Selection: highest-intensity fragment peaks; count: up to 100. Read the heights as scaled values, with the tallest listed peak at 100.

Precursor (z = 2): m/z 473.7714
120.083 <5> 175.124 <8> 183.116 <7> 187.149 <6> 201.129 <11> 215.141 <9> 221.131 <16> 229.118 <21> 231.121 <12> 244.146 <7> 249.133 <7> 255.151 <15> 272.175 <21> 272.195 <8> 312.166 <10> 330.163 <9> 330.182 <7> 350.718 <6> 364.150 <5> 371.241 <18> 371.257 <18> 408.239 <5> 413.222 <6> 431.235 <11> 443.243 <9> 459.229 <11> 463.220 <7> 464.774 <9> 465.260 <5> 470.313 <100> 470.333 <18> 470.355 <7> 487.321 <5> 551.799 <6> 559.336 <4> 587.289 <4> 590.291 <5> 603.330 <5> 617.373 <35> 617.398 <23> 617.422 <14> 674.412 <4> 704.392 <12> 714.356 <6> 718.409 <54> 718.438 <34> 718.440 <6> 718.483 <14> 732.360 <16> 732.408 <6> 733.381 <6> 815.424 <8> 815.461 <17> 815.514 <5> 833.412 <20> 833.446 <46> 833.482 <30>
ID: IDTFVVPR
Estimated probability: 50%
Other possibilities: LDTFVVPR (50%)
Mass alone cannot separate the I and L versions.
Neutral mass: 945.528 Da
What each peak is for the first candidate: 120.083 immonium F | 175.124 y1 | 201.129 a2 | 229.118 b2 | 255.151 y2-NH3 | 272.175 y2 | 312.166 b3-H2O | 330.163 b3 | 350.718 y6-H2O 2+ | 364.150 int. DTF | 371.241 y3 | 408.239 y7-H2O 2+ | 459.229 b4-H2O | 463.220 int. DTFV | 464.774 prec-H2O 2+ | 465.260 prec-NH3 2+ | 470.313 y4 | 617.373 y5 | 718.438 y6 | 815.424 y7-H2O | 833.446 y7

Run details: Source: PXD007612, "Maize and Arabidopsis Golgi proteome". Species listed for the study: Arabidopsis thaliana and Zea mays. Proteins were digested with trypsin. Which instrument? TripleTOF 5600.